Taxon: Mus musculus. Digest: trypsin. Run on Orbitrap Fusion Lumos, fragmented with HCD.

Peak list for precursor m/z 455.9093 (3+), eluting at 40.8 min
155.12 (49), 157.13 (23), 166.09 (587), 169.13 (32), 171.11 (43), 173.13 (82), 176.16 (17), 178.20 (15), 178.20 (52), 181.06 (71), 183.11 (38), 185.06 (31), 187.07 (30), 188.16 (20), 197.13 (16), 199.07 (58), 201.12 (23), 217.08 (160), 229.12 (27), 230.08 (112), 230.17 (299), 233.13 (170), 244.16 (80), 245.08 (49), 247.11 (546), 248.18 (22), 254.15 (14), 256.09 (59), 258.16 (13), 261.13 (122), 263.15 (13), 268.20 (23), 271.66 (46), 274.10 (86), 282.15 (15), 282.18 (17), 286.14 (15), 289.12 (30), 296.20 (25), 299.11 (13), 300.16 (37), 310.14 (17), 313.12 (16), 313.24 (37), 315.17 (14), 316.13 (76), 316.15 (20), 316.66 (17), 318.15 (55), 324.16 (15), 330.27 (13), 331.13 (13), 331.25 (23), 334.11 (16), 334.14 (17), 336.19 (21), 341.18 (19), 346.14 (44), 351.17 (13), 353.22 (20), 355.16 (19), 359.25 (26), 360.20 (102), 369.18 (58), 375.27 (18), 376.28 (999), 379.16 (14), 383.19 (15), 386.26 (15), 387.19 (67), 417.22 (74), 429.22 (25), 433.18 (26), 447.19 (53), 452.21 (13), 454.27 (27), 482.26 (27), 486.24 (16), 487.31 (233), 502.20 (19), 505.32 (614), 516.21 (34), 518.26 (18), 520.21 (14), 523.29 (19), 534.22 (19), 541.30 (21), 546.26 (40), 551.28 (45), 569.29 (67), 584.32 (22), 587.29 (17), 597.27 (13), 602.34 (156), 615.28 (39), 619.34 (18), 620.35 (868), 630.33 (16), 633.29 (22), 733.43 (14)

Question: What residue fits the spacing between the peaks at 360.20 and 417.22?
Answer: With a residue mass of 57.02, glycine (G) matches the gap of 57.02.

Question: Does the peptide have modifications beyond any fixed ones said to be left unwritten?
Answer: Yes, namely oxidation on M2 and a TMT 6/10/11-plex tag on K10.

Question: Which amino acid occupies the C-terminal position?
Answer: The residue is lysine (K).

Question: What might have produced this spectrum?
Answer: VM[Oxidation]IGESIDEK[TMT6plex]
Est. probability: 0.99

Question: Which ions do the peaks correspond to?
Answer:
| m/z | ion |
|---|---|
| 171.11 | IG internal |
| 173.13 | SI-CO internal |
| 183.11 | b2-CH4SO |
| 187.07 | GE internal |
| 199.07 | ES-H2O internal |
| 201.12 | SI internal |
| 217.08 | ES internal |
| 229.12 | ID internal |
| 230.17 | whole tag |
| 233.13 | M[Oxidation]I-CO internal |
| 244.16 | y2-H2O 2+ |
| 245.08 | DE internal |
| 247.11 | b2 |
| 256.09 | GES-H2O internal |
| 261.13 | M[Oxidation]I internal |
| 274.10 | GES internal |
| 282.15 | IGE-H2O internal |
| 296.20 | b3-CH4SO |
| 300.16 | IGE internal |
| 316.15 | SID internal |
| 318.15 | M[Oxidation]IG internal |
| 353.22 | b4-CH4SO |
| 359.25 | y1-NH3 |
| 360.20 | b3 |
| 376.28 | y1 |
| 387.19 | IGES internal |
| 417.22 | b4 |
| 447.19 | M[Oxidation]IGE internal |
| 482.26 | b5-CH4SO |
| 487.31 | y2-H2O |
| 505.32 | y2 |
| 518.26 | a5 |
| 546.26 | b5 |
| 569.29 | b6-CH4SO |
| 602.34 | y3-H2O |
| 615.28 | b6-H2O |
| 620.35 | y3 |
| 633.29 | b6 |
| 733.43 | y4 |

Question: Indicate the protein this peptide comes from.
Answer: Carbamoyl-phosphate synthase [ammonia], mitochondrial (Cps1, Q8C196), residues 1282 to 1291.

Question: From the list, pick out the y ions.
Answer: y1, y2, y3 and y4.

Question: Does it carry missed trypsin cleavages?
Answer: None.